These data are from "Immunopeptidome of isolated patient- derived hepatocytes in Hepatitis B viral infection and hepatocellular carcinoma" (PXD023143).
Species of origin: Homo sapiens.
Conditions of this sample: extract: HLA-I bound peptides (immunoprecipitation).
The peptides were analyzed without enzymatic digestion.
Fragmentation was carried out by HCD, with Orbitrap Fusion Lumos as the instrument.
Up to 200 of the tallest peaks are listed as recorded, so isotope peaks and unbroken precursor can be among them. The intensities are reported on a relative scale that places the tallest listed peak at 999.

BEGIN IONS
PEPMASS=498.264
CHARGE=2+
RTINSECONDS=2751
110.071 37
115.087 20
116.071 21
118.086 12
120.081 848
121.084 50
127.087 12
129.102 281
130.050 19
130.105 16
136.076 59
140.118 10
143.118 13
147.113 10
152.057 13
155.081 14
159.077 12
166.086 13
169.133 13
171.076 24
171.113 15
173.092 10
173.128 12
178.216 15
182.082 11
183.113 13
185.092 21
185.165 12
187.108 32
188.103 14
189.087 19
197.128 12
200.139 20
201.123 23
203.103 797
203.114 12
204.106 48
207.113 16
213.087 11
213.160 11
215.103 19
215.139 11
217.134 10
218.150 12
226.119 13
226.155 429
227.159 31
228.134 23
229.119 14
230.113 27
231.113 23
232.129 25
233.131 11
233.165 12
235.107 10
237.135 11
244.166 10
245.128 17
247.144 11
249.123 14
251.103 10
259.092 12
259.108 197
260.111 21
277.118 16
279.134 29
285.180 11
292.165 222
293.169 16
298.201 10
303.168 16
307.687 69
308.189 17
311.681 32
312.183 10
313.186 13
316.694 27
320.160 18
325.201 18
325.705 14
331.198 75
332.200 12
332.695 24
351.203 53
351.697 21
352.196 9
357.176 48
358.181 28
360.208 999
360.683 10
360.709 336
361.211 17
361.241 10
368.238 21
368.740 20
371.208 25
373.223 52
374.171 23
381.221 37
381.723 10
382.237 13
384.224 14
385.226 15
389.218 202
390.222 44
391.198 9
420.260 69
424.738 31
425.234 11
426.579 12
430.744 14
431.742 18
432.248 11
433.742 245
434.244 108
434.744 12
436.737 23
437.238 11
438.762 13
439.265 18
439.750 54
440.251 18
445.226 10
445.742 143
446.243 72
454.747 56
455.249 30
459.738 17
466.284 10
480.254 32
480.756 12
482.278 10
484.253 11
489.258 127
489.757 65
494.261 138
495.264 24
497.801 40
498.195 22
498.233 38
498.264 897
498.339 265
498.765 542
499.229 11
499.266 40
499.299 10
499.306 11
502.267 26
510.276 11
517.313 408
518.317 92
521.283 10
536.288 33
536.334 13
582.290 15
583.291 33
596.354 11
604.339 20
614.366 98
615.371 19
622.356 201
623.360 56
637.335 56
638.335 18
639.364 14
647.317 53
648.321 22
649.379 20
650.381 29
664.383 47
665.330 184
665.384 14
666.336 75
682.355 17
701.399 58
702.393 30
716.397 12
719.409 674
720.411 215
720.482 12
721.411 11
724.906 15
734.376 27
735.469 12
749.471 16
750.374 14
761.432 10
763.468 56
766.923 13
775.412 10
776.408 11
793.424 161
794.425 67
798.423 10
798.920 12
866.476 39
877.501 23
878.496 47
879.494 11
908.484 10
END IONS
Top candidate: [Acetyl]-SFPKYKPS
Estimated probability: 99%
Modified residues: acetylation on the N-terminus
Share of listed intensity explained: 78%
Bond coverage: 7 of 7
Residues whose order the peaks leave open: none
Interpreted peaks:
120.081,immonium F
121.084,immonium F+i
130.050,b1
136.076,immonium Y
185.092,y2-H2O
203.103,y2
204.106,y2+i
217.134,internal FP-CO
226.155,internal PK
227.159,internal PK+i
245.128,internal FP
249.123,a2
259.108,b2-H2O
260.111,b2-H2O+i
277.118,b2
292.165,internal KY
293.169,internal KY+i
303.168,y5-NH3^2
311.681,y5^2
312.183,y5^2+i
313.186,y3-H2O
331.198,y3
332.200,y3+i
351.203,y6-H2O^2
351.697,y6-NH3^2
352.196,y6-NH3^2+i
360.208,y6^2
360.709,y6^2+i
361.211,y6^2+2i
373.223,internal FPK
374.171,b3
389.218,internal PKY
390.222,internal PKY+i
420.260,internal KYK
424.738,y7-H2O^2
433.742,y7^2
434.244,y7^2+i
434.744,y7^2+2i
436.737,b7-H2O^2
437.238,b7-H2O^2+i
445.742,b7^2
446.243,b7^2+i
484.253,b4-H2O
489.258,p-H2O^2
489.757,p-H2O^2+i
494.261,y4
495.264,y4+i
498.264,p^2
498.765,p^2+i
499.266,p^2+2i
502.267,b4
517.313,internal PKYK
518.317,internal PKYK+i
536.288,internal FPKY
604.339,y5-H2O
614.366,internal PKYKP
615.371,internal PKYKP+i
622.356,y5
623.360,y5+i
637.335,a5
638.335,a5+i
647.317,b5-H2O
648.321,b5-H2O+i
665.330,b5
666.336,b5+i
701.399,y6-H2O
719.409,y6
720.411,y6+i
721.411,y6+2i
775.412,b6-H2O
793.424,b6
794.425,b6+i
866.476,y7